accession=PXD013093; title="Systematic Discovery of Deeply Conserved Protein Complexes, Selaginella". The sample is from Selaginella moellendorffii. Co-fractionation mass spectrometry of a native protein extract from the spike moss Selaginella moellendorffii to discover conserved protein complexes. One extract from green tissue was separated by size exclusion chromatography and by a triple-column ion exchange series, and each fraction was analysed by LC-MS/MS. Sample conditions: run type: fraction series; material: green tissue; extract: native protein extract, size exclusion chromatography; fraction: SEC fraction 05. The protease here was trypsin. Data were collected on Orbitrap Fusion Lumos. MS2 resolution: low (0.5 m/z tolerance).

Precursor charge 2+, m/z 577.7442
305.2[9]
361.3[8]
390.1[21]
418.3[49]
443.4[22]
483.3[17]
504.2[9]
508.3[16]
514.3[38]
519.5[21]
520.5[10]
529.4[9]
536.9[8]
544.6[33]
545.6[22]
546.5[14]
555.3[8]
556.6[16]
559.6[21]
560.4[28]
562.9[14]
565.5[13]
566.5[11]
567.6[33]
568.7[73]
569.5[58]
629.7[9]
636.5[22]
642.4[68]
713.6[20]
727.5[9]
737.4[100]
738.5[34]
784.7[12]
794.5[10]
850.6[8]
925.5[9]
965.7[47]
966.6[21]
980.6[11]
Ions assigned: 305.2: b2, 361.3: y3, 390.1: a3, 418.3: b3, 483.3: y8++, 508.3: y4, 519.5: b4, 520.5: b4 iso1, 568.7: p-H2O++, 636.5: y5, 737.4: y6, 738.5: y6 iso1, 794.5: b6, 850.6: y7, 965.7: y8, 966.6: y8 iso1, 980.6: b8
Best candidate: (+42.01)-M(+15.99)DITQM(+15.99)DAR [0.50] or (+42.01)-M(+15.99)DLTQM(+15.99)DAR [0.50]
Observed mass: 1153.474 Da